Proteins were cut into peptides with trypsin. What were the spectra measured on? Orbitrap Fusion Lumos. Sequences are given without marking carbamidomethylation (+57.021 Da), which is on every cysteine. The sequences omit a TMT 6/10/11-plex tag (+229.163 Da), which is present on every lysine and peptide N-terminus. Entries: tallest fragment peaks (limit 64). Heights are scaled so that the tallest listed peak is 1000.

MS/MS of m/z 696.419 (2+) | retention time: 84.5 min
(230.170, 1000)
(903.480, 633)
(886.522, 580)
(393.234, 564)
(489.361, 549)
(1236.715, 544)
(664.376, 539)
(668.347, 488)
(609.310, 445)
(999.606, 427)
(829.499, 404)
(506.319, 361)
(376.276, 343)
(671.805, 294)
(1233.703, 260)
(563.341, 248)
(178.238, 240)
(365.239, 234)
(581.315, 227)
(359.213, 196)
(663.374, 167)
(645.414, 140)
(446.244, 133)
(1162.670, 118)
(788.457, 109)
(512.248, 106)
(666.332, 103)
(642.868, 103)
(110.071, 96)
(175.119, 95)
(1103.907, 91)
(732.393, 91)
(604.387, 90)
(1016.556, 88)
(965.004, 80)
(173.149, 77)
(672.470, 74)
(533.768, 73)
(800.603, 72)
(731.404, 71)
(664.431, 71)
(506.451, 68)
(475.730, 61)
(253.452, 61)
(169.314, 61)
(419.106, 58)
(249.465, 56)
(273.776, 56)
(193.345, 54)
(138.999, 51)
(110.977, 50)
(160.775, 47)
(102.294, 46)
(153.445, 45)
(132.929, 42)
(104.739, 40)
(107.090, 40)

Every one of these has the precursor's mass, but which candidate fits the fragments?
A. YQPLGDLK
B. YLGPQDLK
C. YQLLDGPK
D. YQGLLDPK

B. Matched b and y fragment ions: 8 for A, 12 for B, 4 for C and 4 for D.

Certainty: secure
Labelled peaks: 376.28 y1; 489.36 y2; 604.39 y3; 829.50 y5; 886.52 y6; 999.61 y7; 393.23 b1; 506.32 b2; 563.34 b3; 788.46 b5; 903.48 b6; 1016.56 b7; 365.24 a1; 230.17 tag ion